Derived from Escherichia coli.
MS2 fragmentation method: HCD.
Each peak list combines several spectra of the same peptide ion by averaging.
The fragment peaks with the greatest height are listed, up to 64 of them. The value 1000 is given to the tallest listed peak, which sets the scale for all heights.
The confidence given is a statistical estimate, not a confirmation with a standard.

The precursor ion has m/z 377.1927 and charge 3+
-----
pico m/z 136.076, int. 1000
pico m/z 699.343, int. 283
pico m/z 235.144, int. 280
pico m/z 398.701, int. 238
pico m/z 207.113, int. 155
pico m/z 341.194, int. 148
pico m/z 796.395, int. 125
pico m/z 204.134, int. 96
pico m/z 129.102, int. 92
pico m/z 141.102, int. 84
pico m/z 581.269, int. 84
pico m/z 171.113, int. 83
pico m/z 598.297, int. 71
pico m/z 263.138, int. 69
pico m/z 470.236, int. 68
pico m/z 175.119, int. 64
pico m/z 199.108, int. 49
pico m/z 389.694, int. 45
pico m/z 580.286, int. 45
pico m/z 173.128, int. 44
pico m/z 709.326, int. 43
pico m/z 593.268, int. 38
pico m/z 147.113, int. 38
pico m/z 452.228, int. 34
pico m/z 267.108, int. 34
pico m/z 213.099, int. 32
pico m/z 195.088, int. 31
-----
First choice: VYAPTQEHGK
Match probability: 99%
Elemental formula: C50H76N14O16
Theoretical neutral mass: 1128.5564 Da
Intensity explained: 88%
Bond coverage: 8 of 9
Protein: Phosphoenolpyruvate synthase (ppsA, P23538)
Residues: 268-277
Organism: Escherichia coli
Identified fragments:
-----
pico m/z 136.076, int. 1000 <Y immonium>
pico m/z 699.343, int. 283 <y6>
pico m/z 235.144, int. 280 <a2>
pico m/z 398.701, int. 238 <y7++>
pico m/z 207.113, int. 155 <?>
pico m/z 341.194, int. 148 <y3>
pico m/z 796.395, int. 125 <y7>
pico m/z 204.134, int. 96 <y2>
pico m/z 129.102, int. 92 <y1-H2O>
pico m/z 141.102, int. 84 <?>
pico m/z 581.269, int. 84 <y5-NH3>
pico m/z 171.113, int. 83 <internal-PT-CO>
pico m/z 598.297, int. 71 <y5>
pico m/z 263.138, int. 69 <b2>
pico m/z 470.236, int. 68 <y4>
pico m/z 175.119, int. 64 <?>
pico m/z 199.108, int. 49 <internal-PT>
pico m/z 389.694, int. 45 <y7-H2O++>
pico m/z 580.286, int. 45 <y5-H2O>
pico m/z 173.128, int. 44 <?>
pico m/z 709.326, int. 43 <?>
pico m/z 593.268, int. 38 <internal-PTQEH>
pico m/z 147.113, int. 38 <y1>
pico m/z 452.228, int. 34 <y4-H2O>
pico m/z 267.108, int. 34 <internal-EH>
pico m/z 213.099, int. 32 <?>
pico m/z 195.088, int. 31 <internal-HG>
-----